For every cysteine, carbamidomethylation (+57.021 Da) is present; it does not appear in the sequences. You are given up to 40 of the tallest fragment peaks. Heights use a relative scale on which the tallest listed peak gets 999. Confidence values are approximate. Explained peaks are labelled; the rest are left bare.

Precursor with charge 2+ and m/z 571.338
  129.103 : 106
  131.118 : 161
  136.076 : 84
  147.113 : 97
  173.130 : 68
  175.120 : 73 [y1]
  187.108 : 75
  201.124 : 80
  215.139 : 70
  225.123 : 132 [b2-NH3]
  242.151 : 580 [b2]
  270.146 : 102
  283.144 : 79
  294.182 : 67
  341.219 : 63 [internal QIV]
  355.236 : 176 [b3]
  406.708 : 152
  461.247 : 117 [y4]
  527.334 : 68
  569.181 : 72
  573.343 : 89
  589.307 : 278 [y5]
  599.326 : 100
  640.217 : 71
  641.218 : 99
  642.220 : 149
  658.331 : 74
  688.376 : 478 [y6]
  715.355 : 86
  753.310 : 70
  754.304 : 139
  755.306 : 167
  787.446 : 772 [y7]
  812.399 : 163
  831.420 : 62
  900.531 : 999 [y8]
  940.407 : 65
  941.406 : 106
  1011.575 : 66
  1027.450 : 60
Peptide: LQIVVQTANR
Assignment confidence: near certain
Molecular formula: C49H88N16O15
Monoisotopic mass: 1140.6615 Da
Bond coverage: 6 of 9
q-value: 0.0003
Order not fixed by the main ion series: L1-Q2, T7-N9

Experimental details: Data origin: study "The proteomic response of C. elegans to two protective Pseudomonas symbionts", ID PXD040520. This sample is of Caenorhabditis elegans origin. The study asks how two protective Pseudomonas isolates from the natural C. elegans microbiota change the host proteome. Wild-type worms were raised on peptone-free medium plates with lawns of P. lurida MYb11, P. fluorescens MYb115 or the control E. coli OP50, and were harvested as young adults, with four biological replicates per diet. Digestion protease: trypsin. Measured on Orbitrap Fusion Lumos (HCD).